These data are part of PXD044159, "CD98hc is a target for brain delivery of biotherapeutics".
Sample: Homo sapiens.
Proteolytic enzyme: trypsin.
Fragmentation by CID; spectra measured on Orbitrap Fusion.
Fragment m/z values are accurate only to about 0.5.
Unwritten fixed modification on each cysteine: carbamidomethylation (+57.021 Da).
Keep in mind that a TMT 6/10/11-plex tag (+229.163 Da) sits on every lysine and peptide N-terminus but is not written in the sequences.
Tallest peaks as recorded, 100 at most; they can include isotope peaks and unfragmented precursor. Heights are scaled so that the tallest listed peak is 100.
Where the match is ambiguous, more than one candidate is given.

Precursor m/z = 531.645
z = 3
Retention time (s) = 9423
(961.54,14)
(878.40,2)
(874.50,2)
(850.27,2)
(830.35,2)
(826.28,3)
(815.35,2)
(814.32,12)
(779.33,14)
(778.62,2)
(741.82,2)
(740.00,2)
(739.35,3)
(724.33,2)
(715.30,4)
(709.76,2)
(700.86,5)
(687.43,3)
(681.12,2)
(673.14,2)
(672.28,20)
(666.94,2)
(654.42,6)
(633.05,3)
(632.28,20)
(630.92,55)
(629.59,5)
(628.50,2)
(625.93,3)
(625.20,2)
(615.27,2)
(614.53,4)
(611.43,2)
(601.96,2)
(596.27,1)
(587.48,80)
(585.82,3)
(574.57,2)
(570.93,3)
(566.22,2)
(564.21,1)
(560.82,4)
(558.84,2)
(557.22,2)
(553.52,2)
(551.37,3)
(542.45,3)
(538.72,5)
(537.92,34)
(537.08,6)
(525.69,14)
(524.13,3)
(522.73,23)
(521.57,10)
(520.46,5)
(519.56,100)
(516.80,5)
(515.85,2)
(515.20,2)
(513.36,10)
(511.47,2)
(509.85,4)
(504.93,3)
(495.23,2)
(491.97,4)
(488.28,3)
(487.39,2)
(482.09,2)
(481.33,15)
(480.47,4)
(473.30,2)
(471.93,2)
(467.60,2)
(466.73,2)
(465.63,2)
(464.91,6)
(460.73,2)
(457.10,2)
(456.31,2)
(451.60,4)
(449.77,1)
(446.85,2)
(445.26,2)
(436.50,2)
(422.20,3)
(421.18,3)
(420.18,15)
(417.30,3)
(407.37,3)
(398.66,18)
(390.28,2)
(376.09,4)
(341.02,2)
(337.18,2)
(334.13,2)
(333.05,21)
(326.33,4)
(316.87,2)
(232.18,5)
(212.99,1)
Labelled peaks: y5+ 519.56, b9++ 587.48, b10++ 630.92, b8++ 537.92, y3+ 333.05, y6+ 632.28, b11-H2O++ 672.28, b6-H2O++ 398.66, b7++ or y9-H2O++ 481.33, y4+ 420.18, b7+ 961.54, prec-H2O+++ 525.69, y7+ 779.33, b6+ 814.32, y5+ iso1 520.46, y2+ 232.18, b5+ 715.30, y4+ iso1 421.18, y7++ 390.28, b3+ 515.20, b6+ iso1 815.35
Interpretation: DLGVTVFIVSTGR (prob. 99%)
Modifications: only the fixed ones
Formula: C69[13C]4H122N17[15N]O21
Theoretical neutral mass: 1591.9136 Da
Matched intensity: 65%
Bond coverage: 8 of 12
Organism: Homo sapiens
Order taken from the database: D1-G3, V4-T5, G12-R13